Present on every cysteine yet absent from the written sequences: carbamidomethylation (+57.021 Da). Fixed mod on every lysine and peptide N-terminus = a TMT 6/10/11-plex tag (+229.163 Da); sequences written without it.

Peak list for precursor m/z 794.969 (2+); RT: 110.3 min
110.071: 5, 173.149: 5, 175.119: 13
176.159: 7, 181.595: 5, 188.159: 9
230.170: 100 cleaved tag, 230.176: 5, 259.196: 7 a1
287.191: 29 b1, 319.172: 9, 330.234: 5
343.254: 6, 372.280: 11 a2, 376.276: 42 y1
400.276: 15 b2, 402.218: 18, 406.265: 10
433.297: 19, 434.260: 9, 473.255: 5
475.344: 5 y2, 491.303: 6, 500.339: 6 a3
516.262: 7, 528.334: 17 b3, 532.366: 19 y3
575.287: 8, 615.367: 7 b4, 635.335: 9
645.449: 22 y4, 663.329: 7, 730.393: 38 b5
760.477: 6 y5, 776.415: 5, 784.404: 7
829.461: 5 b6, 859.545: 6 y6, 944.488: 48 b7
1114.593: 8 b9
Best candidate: GLQSDVDIGVK
Reliability: almost certain
Lower-ranked matches: n/a
Modifications: only the fixed ones
Explained intensity: 69%
Bonds covered: 10 of 10
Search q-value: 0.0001
Precursor neutral mass: 1587.923 Da
Stretches of unproven order: none

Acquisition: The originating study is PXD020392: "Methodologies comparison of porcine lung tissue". Species sampled: Sus scrofa domesticus. Sample conditions: material: lung tissue; tmt mix: control and hydrogen sulfide inhalation lung samples; fraction: fraction 4. The enzyme used for digestion was trypsin. Fragmentation was carried out by HCD, with Orbitrap Fusion Lumos as the instrument.